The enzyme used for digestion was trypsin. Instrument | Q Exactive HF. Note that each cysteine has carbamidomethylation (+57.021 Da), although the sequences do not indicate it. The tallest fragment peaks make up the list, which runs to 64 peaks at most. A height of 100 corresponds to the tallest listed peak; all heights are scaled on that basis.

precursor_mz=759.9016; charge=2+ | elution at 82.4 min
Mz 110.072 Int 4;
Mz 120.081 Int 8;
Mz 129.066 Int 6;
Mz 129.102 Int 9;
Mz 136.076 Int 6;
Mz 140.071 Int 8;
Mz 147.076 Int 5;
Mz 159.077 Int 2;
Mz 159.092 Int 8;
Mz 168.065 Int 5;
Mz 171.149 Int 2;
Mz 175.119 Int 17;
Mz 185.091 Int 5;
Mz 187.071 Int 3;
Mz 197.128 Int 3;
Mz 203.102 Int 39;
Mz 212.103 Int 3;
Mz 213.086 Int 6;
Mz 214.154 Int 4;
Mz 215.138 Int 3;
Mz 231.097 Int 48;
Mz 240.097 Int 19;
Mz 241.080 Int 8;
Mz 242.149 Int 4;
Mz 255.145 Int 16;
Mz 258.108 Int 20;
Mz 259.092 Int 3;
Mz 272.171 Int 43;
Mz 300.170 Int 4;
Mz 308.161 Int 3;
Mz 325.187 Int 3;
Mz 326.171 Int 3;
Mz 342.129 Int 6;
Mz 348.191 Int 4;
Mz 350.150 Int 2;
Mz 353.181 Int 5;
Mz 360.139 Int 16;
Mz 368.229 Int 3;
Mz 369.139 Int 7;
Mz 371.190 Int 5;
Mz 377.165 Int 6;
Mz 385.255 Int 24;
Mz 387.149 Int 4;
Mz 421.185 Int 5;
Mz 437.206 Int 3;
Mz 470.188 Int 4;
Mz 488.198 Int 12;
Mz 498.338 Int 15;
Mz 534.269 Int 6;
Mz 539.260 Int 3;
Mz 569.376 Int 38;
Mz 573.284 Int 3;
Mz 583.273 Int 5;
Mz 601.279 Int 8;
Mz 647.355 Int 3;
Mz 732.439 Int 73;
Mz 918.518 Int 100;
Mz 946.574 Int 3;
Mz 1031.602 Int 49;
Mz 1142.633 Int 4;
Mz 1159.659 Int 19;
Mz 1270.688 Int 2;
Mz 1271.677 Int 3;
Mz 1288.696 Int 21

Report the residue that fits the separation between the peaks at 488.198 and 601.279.
The distance between the peaks is 113.081, which fits the residue mass of leucine or isoleucine (L/I), 113.084.

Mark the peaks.
175.119 is y1 +R; 272.171 is y2 +P; 385.255 is y3 +L; 498.338 is y4 +L; 569.376 is y5 +A; 732.439 is y6 +Y; 918.518 is y7 +W; 1031.602 is y8 +L; 1159.659 is y9 +Q; 1288.696 is y10 +E; 231.097 is b2 +TE; 360.139 is b3 +E; 488.198 is b4 +Q; 601.279 is b5 +L; 255.145 is y2-NH3; 368.229 is y3-NH3; 1142.633 is y9-NH3; 1270.688 is y10-H2O; 1271.677 is y10-NH3; 213.086 is b2-H2O; 342.129 is b3-H2O; 470.188 is b4-H2O; 583.273 is b5-H2O; 203.102 is a2; 573.284 is a5; 214.154 is int QL-CO; 240.097 is int EQ-H2O; 241.080 is int EE-H2O; 242.149 is int QL; 258.108 is int EQ; 259.092 is int EE; 300.170 is int LW; 348.191 is int YAL; 350.150 is int WY; 353.181 is int EQL-H2O; 369.139 is int EEQ-H2O; 371.190 is int EQL; 387.149 is int EEQ; 421.185 is int WYA; 534.269 is int LWYA; 136.076 is immonium Y; 159.092 is immonium W

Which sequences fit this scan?
TEEQLWYALLPR
Estimated confidence: confident

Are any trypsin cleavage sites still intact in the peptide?
No.

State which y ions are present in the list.
y1, y2, y3, y4, y5, y6, y7, y8, y9 and y10.

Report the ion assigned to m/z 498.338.
Peak at m/z 498.338, assigned y4: the last 4 residues (LLPR), charge 1+.